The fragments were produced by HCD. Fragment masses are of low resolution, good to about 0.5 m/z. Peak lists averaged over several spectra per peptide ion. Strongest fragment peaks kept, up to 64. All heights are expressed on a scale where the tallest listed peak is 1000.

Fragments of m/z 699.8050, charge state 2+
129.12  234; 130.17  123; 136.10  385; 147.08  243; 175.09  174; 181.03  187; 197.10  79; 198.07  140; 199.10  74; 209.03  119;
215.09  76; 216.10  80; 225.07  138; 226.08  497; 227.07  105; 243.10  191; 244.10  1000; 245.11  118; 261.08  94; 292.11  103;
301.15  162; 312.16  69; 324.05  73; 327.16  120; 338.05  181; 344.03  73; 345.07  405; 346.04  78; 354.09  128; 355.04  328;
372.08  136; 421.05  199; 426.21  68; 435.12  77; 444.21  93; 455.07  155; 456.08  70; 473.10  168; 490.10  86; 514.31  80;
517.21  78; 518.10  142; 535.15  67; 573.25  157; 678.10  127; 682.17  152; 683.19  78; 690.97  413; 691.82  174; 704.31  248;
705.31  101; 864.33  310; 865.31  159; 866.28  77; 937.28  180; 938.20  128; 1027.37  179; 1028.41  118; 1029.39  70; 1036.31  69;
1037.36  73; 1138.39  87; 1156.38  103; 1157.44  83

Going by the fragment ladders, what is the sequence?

From precursor m/z 699.8050 and charge 2+, the neutral mass comes to 1397.595 Da.

From the C-terminus, the y series, with water plus one proton (19.018) as its origin:
y1 147.08: +128.06 = K/Q
y2 244.10: +97.02 = P
y3 345.07: +100.97 = T
y4 444.21: +99.14 = V
y5 573.25: +129.04 = E
y6 704.31: +131.06 = M
y? 864.33: +160.02 = maybe C + G; order not shown
y? 1027.37: +163.04 = Y
y? 1156.38: +129.01 = E
Gap from the last y ion to MH+: 242.22 = maybe E + L/I, or K/Q + N; order not shown

With a proton (1.007) as the starting point, the b ladder from the N-terminus reads:
b2 243.10: +242.09 = maybe E + L/I, or K/Q + N; order not shown
b3 372.08: +128.98 = E
b4 535.15: +163.07 = Y

What the steps support is [242.09]EY[160.02]MEVTP(K/Q); they leave the rest open.

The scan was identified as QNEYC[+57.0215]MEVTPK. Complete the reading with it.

The gap of 242.09 is QN, calculated 242.102.
The gap of 160.02 is C[+57.0215], calculated 160.031.
Its calculated mass is 1397.596 Da, and the precursor gives 1397.595.

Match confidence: high, 99%
Peaks accounted for:
m/z 244.10: y2
m/z 226.08: y2-H2O
m/z 690.97: p-H2O++
m/z 345.07: y3
m/z 136.10: imm Y
m/z 355.04: b3-NH3
m/z 864.33: y7
m/z 704.31: y6
m/z 147.08: y1
m/z 129.12: y1-H2O
m/z 243.10: b2
m/z 937.28: b7-H2O
m/z 1027.37: y8
m/z 865.31: y7 M+1
m/z 573.25: y5
m/z 518.10: b4-NH3
m/z 225.07: b2-H2O
m/z 372.08: b3
m/z 354.09: b3-H2O
m/z 678.10: b5-NH3
m/z 327.16: y3-H2O
m/z 1028.41: y8 M+1
m/z 1156.38: y9
m/z 705.31: y6 M+1
m/z 444.21: y4
m/z 1138.39: b9-NH3 or y9-H2O
m/z 1157.44: y9 M+1
m/z 514.31: y8++
m/z 517.21: b4-H2O
m/z 215.09: a2
m/z 344.03: a3
m/z 1037.36: b8-NH3
m/z 1036.31: b8-H2O
m/z 426.21: y4-H2O
m/z 535.15: b4